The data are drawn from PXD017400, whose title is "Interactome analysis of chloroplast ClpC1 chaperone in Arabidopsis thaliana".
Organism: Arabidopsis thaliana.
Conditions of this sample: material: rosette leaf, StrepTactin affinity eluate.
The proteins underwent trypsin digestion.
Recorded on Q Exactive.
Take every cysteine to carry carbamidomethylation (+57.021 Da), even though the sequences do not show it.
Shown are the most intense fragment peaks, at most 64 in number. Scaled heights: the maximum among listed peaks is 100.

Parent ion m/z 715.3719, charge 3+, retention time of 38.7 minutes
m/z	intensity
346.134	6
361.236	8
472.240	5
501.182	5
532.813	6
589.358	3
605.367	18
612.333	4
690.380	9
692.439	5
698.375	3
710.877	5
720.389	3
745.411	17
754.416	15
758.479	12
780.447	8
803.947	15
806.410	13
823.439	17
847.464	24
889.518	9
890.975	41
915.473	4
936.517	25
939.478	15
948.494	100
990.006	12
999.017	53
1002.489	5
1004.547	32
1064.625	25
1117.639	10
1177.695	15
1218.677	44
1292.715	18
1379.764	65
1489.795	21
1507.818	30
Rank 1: FTDSSVQSDIKLW[Dioxidation]PFTLK (probable)
Mods: dioxidation on W13
Theoretical neutral mass: 2143.0837 Da
Matched intensity: 78%
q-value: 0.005
Taxon: Arabidopsis thaliana
Observed mass: 2143.094 Da
Residues whose order the peaks leave open: P14-K18
Annotation:
| m/z | ion |
|---|---|
| 346.134 | b(3)-H2O |
| 532.813 | y(8)++ |
| 589.358 | y(9)++ |
| 605.367 | y(5) |
| 690.380 | y(11)++ |
| 745.411 | y(12)-H2O++ |
| 754.416 | y(12)++ |
| 803.947 | y(13)++ |
| 806.410 | y(6)-NH3 |
| 823.439 | y(6) |
| 847.464 | y(14)++ |
| 890.975 | y(15)++ |
| 936.517 | y(7) |
| 939.478 | y(16)-H2O++ |
| 948.494 | y(16)++ |
| 990.006 | y(17)-H2O++ |
| 999.017 | y(17)++ |
| 1064.625 | y(8) |
| 1177.695 | y(9) |
| 1292.715 | y(10) |
| 1379.764 | y(11) |
| 1489.795 | y(12)-H2O |
| 1507.818 | y(12) |